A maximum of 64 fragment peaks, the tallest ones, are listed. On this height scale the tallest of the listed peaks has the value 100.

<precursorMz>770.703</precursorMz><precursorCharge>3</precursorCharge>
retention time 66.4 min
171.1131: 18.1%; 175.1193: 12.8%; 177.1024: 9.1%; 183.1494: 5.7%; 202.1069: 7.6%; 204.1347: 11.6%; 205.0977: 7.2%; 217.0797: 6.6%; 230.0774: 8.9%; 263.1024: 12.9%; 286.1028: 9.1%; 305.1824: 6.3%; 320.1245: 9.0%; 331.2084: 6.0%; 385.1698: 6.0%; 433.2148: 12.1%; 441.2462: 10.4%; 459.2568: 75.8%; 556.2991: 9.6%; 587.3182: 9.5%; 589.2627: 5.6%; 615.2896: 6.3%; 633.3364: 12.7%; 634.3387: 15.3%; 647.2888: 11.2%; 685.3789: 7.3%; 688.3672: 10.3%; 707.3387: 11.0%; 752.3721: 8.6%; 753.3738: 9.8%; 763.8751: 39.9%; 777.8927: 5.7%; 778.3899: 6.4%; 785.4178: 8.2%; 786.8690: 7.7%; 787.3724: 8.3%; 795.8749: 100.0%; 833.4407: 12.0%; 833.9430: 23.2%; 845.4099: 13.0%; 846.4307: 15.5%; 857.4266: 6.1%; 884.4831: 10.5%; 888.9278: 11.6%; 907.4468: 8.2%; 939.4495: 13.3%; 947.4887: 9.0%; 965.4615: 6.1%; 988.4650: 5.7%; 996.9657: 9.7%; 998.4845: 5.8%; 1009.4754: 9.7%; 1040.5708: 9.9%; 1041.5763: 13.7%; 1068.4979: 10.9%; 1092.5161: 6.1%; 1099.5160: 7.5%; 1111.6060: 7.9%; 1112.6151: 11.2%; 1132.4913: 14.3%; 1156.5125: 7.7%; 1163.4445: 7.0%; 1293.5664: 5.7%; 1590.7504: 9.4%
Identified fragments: 204.1347 y2, 305.1824 y3, 459.2568 y5, 587.3182 y7, 688.3672 y8, 1009.4754 y10, 1156.5125 y11, 1293.5664 y12, 647.2888 y12(2+), 1590.7504 y15, 795.8749 y15(2+), 845.4099 y16(2+), 888.9278 y17(2+), 939.4495 y18(2+), 996.9657 y19(2+), 171.1131 b2, 433.2148 b4, 441.2462 y5-18, 1092.5161 y11-64, 615.2896 y12-64(2+), 763.8751 y15-64(2+), 786.8690 y15-18(2+), 787.3724 y15-17(2+), 907.4468 y18-64(2+), 988.4650 y19-17(2+), 177.1024 int(GF-28), 205.0977 int(GF), 263.1024 int(FD), 320.1245 int(GFD)
Candidates, best first: {"LGFDTSVPSLHM[+15.9949]C[+71.0371]FTGAPGTGK": 0.75}
Observed mass: 2309.087 Da

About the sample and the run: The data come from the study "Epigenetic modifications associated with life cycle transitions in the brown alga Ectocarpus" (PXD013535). The sample was sourced from Ectocarpus siliculosus. Recorded for this sample: strain: Ec32; material: histones from isolated nuclei; extract: acid-extracted histones, SDS-PAGE gel band, protease digest. The proteins were cleaved with trypsin. Spectra were acquired by HCD fragmentation; the instrument was Q Exactive HF-X.